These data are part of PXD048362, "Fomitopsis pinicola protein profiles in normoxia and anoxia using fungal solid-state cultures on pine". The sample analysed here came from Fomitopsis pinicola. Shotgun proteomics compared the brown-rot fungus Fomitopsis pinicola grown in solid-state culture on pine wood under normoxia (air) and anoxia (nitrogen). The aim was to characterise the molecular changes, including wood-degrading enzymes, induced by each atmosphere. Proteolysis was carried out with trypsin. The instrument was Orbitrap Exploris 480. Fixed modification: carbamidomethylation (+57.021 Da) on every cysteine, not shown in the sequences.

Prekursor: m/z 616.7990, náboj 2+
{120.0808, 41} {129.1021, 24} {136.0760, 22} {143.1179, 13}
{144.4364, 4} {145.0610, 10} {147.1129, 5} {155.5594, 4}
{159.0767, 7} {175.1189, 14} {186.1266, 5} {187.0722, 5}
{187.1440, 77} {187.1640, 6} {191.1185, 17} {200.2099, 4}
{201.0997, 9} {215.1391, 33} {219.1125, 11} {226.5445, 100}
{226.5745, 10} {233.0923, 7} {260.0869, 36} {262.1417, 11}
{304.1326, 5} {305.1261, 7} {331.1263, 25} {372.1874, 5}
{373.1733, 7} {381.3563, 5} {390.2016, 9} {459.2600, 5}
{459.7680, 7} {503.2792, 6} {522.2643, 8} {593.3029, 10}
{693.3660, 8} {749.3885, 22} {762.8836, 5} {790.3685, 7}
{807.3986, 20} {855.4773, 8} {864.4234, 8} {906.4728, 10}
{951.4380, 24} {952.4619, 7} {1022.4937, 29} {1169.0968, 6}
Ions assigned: y1 at 147.1129, y2 at 262.1417, y3 at 390.2016, y4 at 503.2792, b2 at 145.0610, b3 at 260.0869, b4 at 331.1263, y1-H2O at 129.1021, y3-H2O at 372.1874, y3-NH3 at 373.1733
Proposed sequence: SGDAVNWLQDK (99%)
PTMs: none; Elemental formula: C53H81N15O19; Bond coverage: 7 of 10; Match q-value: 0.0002; Stretches of unproven order: S1-G2, V5-W7